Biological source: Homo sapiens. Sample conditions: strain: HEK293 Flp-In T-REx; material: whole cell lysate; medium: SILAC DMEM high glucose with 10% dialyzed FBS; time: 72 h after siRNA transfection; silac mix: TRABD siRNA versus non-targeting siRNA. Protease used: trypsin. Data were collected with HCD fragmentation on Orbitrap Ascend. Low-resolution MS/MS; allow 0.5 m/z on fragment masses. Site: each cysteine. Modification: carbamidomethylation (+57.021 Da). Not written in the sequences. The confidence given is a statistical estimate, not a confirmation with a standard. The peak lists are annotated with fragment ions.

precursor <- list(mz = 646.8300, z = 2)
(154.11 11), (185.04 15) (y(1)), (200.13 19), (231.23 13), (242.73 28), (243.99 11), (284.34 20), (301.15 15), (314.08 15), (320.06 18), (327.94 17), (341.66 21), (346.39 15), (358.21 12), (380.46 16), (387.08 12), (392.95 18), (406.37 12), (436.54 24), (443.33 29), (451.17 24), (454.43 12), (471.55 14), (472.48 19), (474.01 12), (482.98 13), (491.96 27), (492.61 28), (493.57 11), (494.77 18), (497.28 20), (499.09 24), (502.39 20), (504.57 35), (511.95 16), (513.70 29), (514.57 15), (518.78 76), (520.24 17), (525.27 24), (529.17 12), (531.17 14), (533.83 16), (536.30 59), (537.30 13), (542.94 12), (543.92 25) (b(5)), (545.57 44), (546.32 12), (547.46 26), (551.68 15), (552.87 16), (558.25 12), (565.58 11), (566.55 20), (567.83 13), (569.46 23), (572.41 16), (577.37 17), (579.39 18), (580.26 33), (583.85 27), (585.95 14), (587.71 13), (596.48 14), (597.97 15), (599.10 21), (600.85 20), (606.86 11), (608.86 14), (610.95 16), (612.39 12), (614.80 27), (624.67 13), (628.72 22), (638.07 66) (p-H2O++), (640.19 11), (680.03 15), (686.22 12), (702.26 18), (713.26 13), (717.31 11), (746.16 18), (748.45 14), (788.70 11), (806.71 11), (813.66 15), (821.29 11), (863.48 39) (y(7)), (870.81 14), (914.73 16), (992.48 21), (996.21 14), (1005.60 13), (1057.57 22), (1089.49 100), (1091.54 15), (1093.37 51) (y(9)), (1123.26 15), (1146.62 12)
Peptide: QATENAK[Label:13C(6)15N(2)]EEVR[Label:13C(6)15N(4)]
Assignment confidence: very likely
Molecular formula: C39[13C]12H87N11[15N]6O21
Calculated mass: 1291.6487 Da
Error: -2.5 ppm
Share of listed intensity explained: 10%
Bonds covered: 4 of 10
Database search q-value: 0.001
Protein: Elongation factor 1-gamma (EEF1G, P26641)
Position in protein: 126-136
Taxon: Homo sapiens